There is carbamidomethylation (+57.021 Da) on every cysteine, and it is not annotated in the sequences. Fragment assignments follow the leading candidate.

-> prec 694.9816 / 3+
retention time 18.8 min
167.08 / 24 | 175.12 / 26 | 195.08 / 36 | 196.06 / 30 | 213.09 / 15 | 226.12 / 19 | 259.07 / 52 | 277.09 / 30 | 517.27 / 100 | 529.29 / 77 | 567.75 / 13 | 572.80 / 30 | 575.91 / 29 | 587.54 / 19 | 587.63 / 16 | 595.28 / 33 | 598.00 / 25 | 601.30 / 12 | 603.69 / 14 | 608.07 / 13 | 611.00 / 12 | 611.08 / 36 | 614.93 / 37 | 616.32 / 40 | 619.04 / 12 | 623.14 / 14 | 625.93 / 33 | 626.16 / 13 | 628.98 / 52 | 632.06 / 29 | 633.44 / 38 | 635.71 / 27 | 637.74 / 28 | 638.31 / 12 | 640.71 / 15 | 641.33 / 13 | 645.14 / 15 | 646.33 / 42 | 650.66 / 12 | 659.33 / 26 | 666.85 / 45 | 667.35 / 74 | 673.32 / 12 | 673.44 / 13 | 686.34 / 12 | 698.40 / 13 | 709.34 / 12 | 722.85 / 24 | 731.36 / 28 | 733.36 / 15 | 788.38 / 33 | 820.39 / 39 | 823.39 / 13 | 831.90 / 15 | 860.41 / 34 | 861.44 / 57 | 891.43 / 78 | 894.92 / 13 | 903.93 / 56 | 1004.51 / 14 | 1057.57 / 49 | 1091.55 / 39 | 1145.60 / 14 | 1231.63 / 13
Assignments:
y1: 175.12
b2-CH4SO: 213.09
b2-H2O: 259.07
b2: 277.09
y5: 517.27
y10 2+: 529.29
y11 2+: 572.80
y12 2+: 616.32
y13 2+: 666.85
y14-NH3 2+: 722.85
y14 2+: 731.36
y15 2+: 788.38
y16-NH3 2+: 823.39
y16 2+: 831.90
y17 2+: 860.41
y8: 861.44
y18-H2O 2+: 894.92
y18 2+: 903.93
y10: 1057.57
y12: 1231.63
Possible peptides:
1. EM(ox)SGSNETSSPVSEKPSASR - 99%
Theoretical neutral mass: 2081.9171 Da; Share of listed intensity explained: 41%; Cleavages seen: 12 of 19; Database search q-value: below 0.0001; Observed mass: 2081.923 Da; Residues whose order the peaks leave open: E1-M2, P11-V12, S13-K15, P16-S19

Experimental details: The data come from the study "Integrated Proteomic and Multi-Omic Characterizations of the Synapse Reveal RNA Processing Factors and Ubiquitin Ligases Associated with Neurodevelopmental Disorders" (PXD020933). The study covers Homo sapiens and Mus musculus. Conditions of this sample: strain: hiPSC-derived induced neurons; material: induced neurons; time: 3 weeks; extract: postsynaptic density fraction. Proteolysis: trypsin. Spectra were recorded on Q Exactive using HCD fragmentation.